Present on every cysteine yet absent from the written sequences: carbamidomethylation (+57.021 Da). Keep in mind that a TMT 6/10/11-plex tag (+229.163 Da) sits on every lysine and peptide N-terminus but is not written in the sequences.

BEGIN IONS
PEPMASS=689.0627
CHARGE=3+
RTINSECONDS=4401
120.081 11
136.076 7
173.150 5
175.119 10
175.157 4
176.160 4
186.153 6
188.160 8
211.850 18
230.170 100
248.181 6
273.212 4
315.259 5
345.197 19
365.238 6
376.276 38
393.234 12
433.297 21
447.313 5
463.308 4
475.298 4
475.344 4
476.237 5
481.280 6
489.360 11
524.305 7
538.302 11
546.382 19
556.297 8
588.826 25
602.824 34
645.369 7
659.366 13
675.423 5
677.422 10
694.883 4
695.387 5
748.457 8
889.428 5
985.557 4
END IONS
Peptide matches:
  DKVCNELAMLGK 0.99
Mods: only the fixed ones; Formula: C81[13C]12H160N19[15N]3O25S2; Theoretical neutral mass: 2064.1680 Da; Mass error: -0.8 ppm; Intensity explained: 59%; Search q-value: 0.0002; Protein match: Vitamin D-binding protein (Gc, P21614); Species: Mus musculus; Neutral mass: 2064.166 Da
Fragment assignments:
  230.170 cleaved tag
  345.197 b1
  376.276 y1
  433.297 y2
  481.280 b4(2+)
  538.302 b5(2+)
  546.382 y3
  602.824 b6(2+)
  659.366 b7(2+)
  677.422 y4
  694.883 b8(2+)
  695.387 b8(2+) isotope
  748.457 y5

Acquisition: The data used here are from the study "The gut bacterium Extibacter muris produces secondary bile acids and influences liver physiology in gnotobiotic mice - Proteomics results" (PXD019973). The sample was obtained from Mus musculus. Protease used: trypsin. Instrument: Q Exactive HF.